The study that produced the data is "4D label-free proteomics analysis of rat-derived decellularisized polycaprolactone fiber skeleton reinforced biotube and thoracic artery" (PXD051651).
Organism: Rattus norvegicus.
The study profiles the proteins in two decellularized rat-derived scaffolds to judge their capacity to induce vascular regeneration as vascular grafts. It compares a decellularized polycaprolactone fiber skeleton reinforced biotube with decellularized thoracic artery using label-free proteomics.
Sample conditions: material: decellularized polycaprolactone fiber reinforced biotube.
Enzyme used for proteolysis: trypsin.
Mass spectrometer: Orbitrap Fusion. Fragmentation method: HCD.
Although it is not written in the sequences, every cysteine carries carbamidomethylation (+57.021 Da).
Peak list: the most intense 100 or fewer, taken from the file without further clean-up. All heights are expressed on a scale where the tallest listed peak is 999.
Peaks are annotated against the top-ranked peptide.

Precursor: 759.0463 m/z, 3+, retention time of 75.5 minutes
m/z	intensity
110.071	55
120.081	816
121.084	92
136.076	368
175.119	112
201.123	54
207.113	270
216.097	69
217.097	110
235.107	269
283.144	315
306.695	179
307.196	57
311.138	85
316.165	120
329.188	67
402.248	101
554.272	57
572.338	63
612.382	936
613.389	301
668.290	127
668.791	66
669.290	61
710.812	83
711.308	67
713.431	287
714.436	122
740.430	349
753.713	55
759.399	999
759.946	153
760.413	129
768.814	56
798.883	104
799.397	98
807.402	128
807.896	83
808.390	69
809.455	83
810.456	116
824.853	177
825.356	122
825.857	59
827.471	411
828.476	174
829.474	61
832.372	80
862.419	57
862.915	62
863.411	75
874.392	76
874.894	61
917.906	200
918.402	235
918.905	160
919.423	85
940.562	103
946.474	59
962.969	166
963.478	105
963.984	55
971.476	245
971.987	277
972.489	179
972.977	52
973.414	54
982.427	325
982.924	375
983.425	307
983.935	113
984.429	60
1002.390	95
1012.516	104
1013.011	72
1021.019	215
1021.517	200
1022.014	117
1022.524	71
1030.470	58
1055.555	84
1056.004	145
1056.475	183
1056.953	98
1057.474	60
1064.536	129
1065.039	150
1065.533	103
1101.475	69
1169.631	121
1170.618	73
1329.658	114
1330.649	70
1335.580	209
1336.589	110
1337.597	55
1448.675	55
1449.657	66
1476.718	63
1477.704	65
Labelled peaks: [(175.119, "y1"), (402.248, "y3"), (612.382, "y5"), (306.695, "y5++"), (713.431, "y6"), (827.471, "y7"), (940.562, "y8"), (1169.631, "y11"), (1329.658, "y12"), (1476.718, "y13"), (807.402, "y14++"), (971.476, "y17++"), (1021.019, "y18++"), (1064.536, "y19++"), (235.107, "b2"), (799.397, "b7"), (946.474, "b8"), (1335.580, "b12"), (668.290, "b12++"), (1448.675, "b13"), (832.372, "b15++"), (809.455, "y7-H2O"), (810.456, "y7-NH3"), (798.883, "y14-NH3++"), (862.419, "y15-H2O++"), (962.969, "y17-NH3++"), (1012.516, "y18-NH3++"), (1056.004, "y19-NH3++"), (217.097, "b2-H2O"), (316.165, "b3-H2O"), (207.113, "a2"), (201.123, "int SL"), (216.097, "int NT"), (110.071, "imm(H)"), (120.081, "imm(F)"), (121.084, "imm(F) 13C"), (307.196, "y5++ 13C"), (613.389, "y5 13C"), (668.791, "b12++ 13C"), (669.290, "b12++ 13C2"), (714.436, "y6 13C"), (828.476, "y7 13C"), (829.474, "y7 13C2"), (862.915, "y15-H2O++ 13C"), (863.411, "y15-H2O++ 13C2"), (963.478, "y17-NH3++ 13C"), (963.984, "y17-NH3++ 13C2"), (1013.011, "y18-NH3++ 13C"), (1021.517, "y18++ 13C"), (1022.014, "y18++ 13C2"), (1022.524, "y18++ 13C3"), (1065.039, "y19++ 13C"), (1065.533, "y19++ 13C2"), (1336.589, "b12 13C"), (1337.597, "b12 13C2")]
Likeliest peptide: FSVSLQHFCGGDLNTPIQVR (confidence 99%)
Precursor mass error: -2.0 ppm | Cleavages seen: 13 of 19 | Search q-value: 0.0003